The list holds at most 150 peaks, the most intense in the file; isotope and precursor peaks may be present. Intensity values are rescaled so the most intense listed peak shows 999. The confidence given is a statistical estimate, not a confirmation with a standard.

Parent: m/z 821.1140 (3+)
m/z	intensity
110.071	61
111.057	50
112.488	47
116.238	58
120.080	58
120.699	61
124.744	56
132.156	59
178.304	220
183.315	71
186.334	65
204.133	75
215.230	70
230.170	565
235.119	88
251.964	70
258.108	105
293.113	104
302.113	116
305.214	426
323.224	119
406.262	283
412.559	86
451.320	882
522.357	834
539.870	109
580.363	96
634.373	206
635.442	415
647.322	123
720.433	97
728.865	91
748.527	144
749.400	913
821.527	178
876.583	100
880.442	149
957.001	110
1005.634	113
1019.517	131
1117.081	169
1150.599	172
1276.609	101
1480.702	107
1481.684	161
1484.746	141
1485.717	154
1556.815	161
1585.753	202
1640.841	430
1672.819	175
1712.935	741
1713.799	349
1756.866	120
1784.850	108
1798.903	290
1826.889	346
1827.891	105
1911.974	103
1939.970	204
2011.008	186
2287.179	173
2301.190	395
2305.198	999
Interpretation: (+304.21)-TLN(+0.98)DMRQEYEQLIAK(+304.21) (near certain, 98%)
Mods: a TMTpro tag on the N-terminus, deamidation on N3 and a TMTpro tag on K15; Molecular formula: C95[13C]14H179N23[15N]4O34S; Calculated monoisotopic mass: 2460.3180 Da; Share of listed intensity explained: 55%; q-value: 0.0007; From protein: Keratin, type I cytoskeletal 9 (KRT9, P35527); Residues: 322-336; Protein's organism: Homo sapiens; Observed mass: 2460.320 Da; Order not shown by the fragments: L2-N3, R6-E8
Peak assignments:
451.320,y1+ +K(+304.21)
522.357,y2+ +A
635.442,y3+ +I
748.527,y4+ +L
876.583,y5+ +Q
1005.634,y6+ +E
1712.935,y11+
406.262,b1+ +(+304.21)-T
634.373,b3+ +LN(+0.98)
749.400,b4+ +D
880.442,b5+ +M
647.322,b8++ +RQE
1585.753,b10+ +YE
1713.799,b11+ +Q
1826.889,b12+ +L
1939.970,b13+ +I
2011.008,b14+ +A
1019.517,b6-NH3+
1276.609,b8-NH3+
1798.903,a12+
1911.974,a13+
258.108,int QE
293.113,int EY
305.214,intact tag
1827.891,b12+ isotope

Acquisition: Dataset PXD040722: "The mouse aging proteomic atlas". The sample comes from Mus musculus. Recorded for this sample: strain: C57BL/6J; genotype: wild type; mixed in run: ages 6, 15, 24 and 30 months. Proteolytic enzyme: trypsin. Instrument: Orbitrap Fusion Lumos.